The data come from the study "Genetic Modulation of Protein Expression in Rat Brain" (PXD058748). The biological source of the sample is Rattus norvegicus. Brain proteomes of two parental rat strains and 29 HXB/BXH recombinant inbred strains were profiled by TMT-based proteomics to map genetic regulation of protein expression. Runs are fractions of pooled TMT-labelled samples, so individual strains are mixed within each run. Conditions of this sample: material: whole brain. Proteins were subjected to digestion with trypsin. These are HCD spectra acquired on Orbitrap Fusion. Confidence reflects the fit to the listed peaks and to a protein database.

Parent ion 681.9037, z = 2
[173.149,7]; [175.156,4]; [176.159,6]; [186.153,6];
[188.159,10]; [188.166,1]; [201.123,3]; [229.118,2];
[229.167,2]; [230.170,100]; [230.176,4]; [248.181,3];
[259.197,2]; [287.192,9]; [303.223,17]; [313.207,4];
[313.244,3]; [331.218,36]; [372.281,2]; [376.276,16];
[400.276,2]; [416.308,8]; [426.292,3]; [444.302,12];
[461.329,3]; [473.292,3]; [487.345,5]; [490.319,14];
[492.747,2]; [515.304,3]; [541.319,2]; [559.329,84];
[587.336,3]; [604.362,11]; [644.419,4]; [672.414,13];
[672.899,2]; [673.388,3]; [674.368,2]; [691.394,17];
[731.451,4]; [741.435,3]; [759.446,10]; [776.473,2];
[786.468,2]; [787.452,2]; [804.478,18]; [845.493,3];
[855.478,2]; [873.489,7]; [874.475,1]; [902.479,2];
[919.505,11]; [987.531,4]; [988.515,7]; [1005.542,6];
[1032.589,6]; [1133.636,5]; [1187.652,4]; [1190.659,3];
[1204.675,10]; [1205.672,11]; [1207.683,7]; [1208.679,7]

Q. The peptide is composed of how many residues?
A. It contains 8 residues.

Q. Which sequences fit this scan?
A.
  [+229.1629]-TIDLSNNK[+229.1629] (confident)

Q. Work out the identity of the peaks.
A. 201.123 = int(LS) | 229.118 = int(ID) | 230.170 = intact tag | 303.223 = a1 | 331.218 = b1 | 376.276 = y1 | 416.308 = a2 | 426.292 = b2-H2O | 444.302 = b2 | 473.292 = y2-NH3 | 490.319 = y2 | 541.319 = b3-H2O | 559.329 = b3 | 587.336 = y3-NH3 | 604.362 = y3 | 644.419 = a4 | 672.414 = b4 | 672.899 = precursor-H2O++ | 673.388 = precursor-NH3++ | 674.368 = y4-NH3 | 691.394 = y4 | 731.451 = a5 | 741.435 = b5-H2O | 759.446 = b5 | 786.468 = y5-H2O | 787.452 = y5-NH3 | 804.478 = y5 | 845.493 = a6 | 855.478 = b6-H2O | 873.489 = b6 | 902.479 = y6-NH3 | 919.505 = y6 | 987.531 = b7 | 1032.589 = y7

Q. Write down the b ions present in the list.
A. b1, b2, b3, b4, b5, b6 and b7.

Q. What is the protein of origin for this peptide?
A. Leucine-rich repeat-containing protein 57 (Lrrc57, Q5FVI3), residues 42 to 49.

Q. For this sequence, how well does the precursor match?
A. m/z (calc) = 681.9033; error = +0.6 ppm.

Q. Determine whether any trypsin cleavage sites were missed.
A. None were missed.